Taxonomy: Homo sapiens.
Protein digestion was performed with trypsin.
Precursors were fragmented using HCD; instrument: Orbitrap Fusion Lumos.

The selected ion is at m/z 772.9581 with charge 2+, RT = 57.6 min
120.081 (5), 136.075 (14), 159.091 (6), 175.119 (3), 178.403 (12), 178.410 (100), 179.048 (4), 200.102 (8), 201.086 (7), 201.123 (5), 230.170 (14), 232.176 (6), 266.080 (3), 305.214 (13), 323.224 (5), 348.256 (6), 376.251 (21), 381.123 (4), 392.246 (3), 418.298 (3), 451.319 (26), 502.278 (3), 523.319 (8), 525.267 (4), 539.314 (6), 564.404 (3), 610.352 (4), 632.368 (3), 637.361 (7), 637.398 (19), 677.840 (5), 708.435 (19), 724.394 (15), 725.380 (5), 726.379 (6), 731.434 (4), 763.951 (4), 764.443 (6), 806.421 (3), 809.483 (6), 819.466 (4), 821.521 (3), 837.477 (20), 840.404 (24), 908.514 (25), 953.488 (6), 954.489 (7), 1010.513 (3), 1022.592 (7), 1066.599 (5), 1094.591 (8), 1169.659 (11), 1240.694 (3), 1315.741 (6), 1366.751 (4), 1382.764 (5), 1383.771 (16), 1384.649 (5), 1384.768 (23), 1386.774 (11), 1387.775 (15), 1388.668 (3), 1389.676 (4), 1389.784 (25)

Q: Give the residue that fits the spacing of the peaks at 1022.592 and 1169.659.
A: They sit 147.067 apart, and that matches phenylalanine (F) (residue mass 147.068).

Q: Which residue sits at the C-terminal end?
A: Lysine, symbol K.

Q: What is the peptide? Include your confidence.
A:
1. [TMTpro]-AFNSLAWK[TMTpro]: confident

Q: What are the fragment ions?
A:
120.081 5 immonium F
136.075 14 n/a
159.091 6 immonium W
175.119 3 n/a
178.403 12 n/a
178.410 100 n/a
179.048 4 n/a
200.102 8 n/a
201.086 7 n/a
201.123 5 n/a
230.170 14 n/a
232.176 6 n/a
266.080 3 n/a
305.214 13 cleaved tag
323.224 5 n/a
348.256 6 a1
376.251 21 b1
381.123 4 n/a
392.246 3 n/a
418.298 3 n/a
451.319 26 y1
502.278 3 n/a
523.319 8 b2
525.267 4 n/a
539.314 6 n/a
564.404 3 n/a
610.352 4 n/a
632.368 3 n/a
637.361 7 b3
637.398 19 y2
677.840 5 n/a
708.435 19 y3
724.394 15 b4
725.380 5 n/a
726.379 6 n/a
731.434 4 n/a
763.951 4 precursor-H2O 2+
764.443 6 precursor-NH3 2+
806.421 3 n/a
809.483 6 a5
819.466 4 b5-H2O
821.521 3 y4
837.477 20 b5
840.404 24 n/a
908.514 25 b6
953.488 6 n/a
954.489 7 n/a
1010.513 3 n/a
1022.592 7 y6
1066.599 5 a7
1094.591 8 b7
1169.659 11 y7
1240.694 3 n/a
1315.741 6 n/a
1366.751 4 n/a
1382.764 5 n/a
1383.771 16 n/a
1384.649 5 n/a
1384.768 23 n/a
1386.774 11 n/a
1387.775 15 n/a
1388.668 3 n/a
1389.676 4 n/a
1389.784 25 n/a

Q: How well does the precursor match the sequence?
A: The m/z should be 772.9577 in theory, so the error is +0.6 ppm.

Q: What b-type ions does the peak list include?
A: b1, b2, b3, b4, b5, b6 and b7.

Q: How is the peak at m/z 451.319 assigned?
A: The annotation at m/z 451.319 is y1, which stands for the last residue (K), charge 1+.